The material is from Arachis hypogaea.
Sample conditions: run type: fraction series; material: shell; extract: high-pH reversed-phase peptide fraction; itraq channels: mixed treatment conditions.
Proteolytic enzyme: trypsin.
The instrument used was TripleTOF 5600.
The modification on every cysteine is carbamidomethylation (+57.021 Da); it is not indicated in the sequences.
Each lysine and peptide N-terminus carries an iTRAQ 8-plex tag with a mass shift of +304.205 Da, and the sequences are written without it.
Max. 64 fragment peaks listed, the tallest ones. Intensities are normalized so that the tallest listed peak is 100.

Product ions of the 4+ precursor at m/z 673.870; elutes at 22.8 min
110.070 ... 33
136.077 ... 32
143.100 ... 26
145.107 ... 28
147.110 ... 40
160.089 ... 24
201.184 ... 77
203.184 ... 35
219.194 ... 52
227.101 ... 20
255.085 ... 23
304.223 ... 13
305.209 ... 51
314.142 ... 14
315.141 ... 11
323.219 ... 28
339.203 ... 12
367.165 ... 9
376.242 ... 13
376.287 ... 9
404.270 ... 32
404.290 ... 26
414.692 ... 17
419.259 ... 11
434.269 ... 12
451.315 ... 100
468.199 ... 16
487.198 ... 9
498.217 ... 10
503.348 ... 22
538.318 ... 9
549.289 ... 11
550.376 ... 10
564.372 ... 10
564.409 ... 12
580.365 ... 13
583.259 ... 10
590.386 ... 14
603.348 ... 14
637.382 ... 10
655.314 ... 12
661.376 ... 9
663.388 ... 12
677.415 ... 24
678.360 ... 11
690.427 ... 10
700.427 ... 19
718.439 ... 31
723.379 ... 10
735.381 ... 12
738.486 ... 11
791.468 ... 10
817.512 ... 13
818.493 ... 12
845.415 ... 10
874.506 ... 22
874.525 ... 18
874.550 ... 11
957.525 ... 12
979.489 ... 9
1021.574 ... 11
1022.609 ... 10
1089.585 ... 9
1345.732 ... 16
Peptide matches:
1. VVSQVGFPESATPVAQNPEK, 0.90
Monoisotopic mass: 2691.4693 Da; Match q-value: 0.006; Observed mass: 2691.451 Da; Residues whose order the peaks leave open: V1-V2, F7-Q16
Fragment annotation: 451.315 y(1), 580.365 y(2), 677.415 y(3), 791.468 y(4), 503.348 b(2), 590.386 b(3), 718.439 b(4), 817.512 b(5), 874.525 b(6), 700.427 b(4)-H2O, 376.287 a(1)